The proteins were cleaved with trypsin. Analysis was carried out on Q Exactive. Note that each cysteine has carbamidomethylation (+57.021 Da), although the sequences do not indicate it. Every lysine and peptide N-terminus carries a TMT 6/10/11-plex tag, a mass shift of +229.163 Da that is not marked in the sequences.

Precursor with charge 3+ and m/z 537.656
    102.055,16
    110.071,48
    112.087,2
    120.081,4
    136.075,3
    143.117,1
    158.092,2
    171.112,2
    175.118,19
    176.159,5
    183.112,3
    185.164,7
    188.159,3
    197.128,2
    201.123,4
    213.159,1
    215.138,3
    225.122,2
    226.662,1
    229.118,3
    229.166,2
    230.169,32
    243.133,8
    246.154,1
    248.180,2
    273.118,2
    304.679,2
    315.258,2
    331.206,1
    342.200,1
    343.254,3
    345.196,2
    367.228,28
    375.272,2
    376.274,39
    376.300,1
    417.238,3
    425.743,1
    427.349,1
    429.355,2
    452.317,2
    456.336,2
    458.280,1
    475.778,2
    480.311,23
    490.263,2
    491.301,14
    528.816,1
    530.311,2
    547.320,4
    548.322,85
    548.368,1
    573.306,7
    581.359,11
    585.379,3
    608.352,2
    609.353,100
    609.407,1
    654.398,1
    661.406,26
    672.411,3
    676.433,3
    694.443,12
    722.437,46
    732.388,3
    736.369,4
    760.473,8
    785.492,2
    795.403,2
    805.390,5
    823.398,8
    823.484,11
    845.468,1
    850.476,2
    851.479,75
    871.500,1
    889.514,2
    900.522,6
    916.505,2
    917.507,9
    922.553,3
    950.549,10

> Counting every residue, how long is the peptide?
It contains 10 residues.

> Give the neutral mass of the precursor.
The expression (m/z − 1.00728) × 3 evaluates to 1609.946 Da.

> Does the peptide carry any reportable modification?
Yep: deamidation on Q5.

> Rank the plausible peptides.
1. HIEIQ(+0.98)VIGDK: 0.99

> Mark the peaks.
102.055 Imm-E; 110.071 Imm-H; 143.117 internal-IG-CO; 171.112 internal-IG; 185.164 internal-VI-CO; 201.123 internal-Q(+0.98)V-CO; 213.159 internal-VI; 215.138 internal-IE-CO; 225.122 internal-IE-H2O; 229.118 internal-Q(+0.98)V; 230.169 whole tag; 243.133 internal-IE; 246.154 y(2) 2+; 331.206 y(4) 2+; 342.200 internal-IQ(+0.98)V; 367.228 b(1); 376.274 y(1); 417.238 b(5)-H2O 2+; 452.317 a(2); 475.778 b(6) 2+; 480.311 b(2); 491.301 y(2); 530.311 y(3)-H2O; 548.322 y(3); 581.359 a(3); 609.353 b(3); 661.406 y(4); 694.443 a(4); 722.437 b(4); 760.473 y(5); 823.484 a(5); 851.479 b(5); 871.500 y(6)-H2O; 889.514 y(6); 922.553 a(6); 950.549 b(6)

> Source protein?
Propionyl-CoA carboxylase alpha chain, mitochondrial (NEMVEDRAFT_v1g171935, A7SLP5), residues 244 to 253.

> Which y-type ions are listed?
y1, y2, y3, y4, y5 and y6.

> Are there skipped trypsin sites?
No missed sites.